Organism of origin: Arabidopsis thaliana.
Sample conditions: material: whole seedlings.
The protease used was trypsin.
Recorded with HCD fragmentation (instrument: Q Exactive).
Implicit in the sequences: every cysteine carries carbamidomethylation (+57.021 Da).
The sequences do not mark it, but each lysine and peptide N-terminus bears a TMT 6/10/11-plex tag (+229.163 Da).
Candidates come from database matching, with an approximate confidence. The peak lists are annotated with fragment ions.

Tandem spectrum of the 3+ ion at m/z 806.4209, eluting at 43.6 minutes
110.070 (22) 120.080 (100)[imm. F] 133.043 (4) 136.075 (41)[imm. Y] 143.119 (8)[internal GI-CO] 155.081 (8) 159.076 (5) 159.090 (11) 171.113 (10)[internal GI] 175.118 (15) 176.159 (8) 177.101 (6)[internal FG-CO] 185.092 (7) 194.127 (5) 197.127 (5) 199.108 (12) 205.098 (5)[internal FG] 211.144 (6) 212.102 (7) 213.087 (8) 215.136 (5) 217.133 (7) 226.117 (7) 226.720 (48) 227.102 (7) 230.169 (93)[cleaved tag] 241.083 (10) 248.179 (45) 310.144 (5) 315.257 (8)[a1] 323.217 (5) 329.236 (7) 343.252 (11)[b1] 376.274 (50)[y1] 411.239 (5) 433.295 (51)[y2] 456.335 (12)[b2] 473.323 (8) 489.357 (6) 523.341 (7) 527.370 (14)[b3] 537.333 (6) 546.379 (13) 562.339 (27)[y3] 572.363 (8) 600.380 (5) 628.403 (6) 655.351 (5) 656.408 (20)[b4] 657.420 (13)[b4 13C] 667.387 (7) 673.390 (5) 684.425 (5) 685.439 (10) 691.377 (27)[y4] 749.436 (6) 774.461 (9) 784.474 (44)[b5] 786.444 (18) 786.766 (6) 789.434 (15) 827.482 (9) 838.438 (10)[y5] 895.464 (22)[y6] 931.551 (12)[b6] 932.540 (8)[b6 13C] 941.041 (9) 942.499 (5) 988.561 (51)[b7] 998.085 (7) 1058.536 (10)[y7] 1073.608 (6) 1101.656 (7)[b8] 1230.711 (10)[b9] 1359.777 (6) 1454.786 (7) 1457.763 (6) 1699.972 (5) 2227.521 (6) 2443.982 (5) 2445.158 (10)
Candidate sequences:
- ILAEQFGIEEYGFEEGK - high
Modifications: only the fixed ones | Elemental formula: C106[13C]8H171N21[15N]2O34 | Theoretical neutral mass: 2416.2568 Da | Mass error: -6.6 ppm | Neutral mass: 2416.241 Da